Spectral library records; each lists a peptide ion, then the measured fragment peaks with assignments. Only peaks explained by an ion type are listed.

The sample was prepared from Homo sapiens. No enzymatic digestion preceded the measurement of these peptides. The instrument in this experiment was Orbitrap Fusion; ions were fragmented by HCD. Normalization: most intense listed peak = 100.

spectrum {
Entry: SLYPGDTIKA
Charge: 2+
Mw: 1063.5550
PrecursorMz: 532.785
Peak,ProductMz,INTENSITY,Ion
1,701.383,100,y7+
2,136.076,78,Imm-Y
3,173.129,59,a2+
4,864.447,47,y8+
5,201.124,36,b2+
6,432.727,30,y8++
7,364.187,25,b3+
8,270.109,16,PGD internal
9,371.156,13,PGDT internal
10,351.195,13,y7++
11,86.096,12,Imm-L/I
12,218.150,9,y2+
13,484.241,7,PGDTI internal
14,604.331,7,y6+
15,84.081,5,Imm-K-NH3
16,612.336,5,PGDTIK internal
17,155.082,3,PG internal
18,847.419,3,b8+
19,274.104,3,GDT internal
20,432.283,2,y4+
21,683.372,2,y7-H2O+
}
Estimated probability: 99%

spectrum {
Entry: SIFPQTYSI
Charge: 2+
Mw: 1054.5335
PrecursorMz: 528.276
Peak,ProductMz,INTENSITY,Ion
1,86.097,100,Imm-L/I
2,173.130,98,a2+
3,219.136,63,y2+
4,132.103,59,y1+
5,120.082,55,Imm-F
6,201.126,47,b2+
7,708.365,43,y6+
8,226.121,42,PQ internal
9,136.077,38,Imm-Y
10,837.424,29,b7+
11,309.159,23,PQT-H2O internal
12,327.170,23,PQT internal
13,924.456,22,b8+
14,855.435,21,y7+
15,348.196,20,b3+
16,819.414,15,b7-H2O+
17,906.446,14,b8-H2O+
18,674.359,12,b6+
19,519.275,10,p-H2O++
20,101.072,8,Imm-Q
21,483.250,8,y4+
22,251.105,7,YS internal
23,382.202,7,y3+
24,577.269,7,PQTYS internal
25,84.045,6,Imm-Q-NH3
26,198.126,6,PQ-CO internal
}
Estimated probability: 99%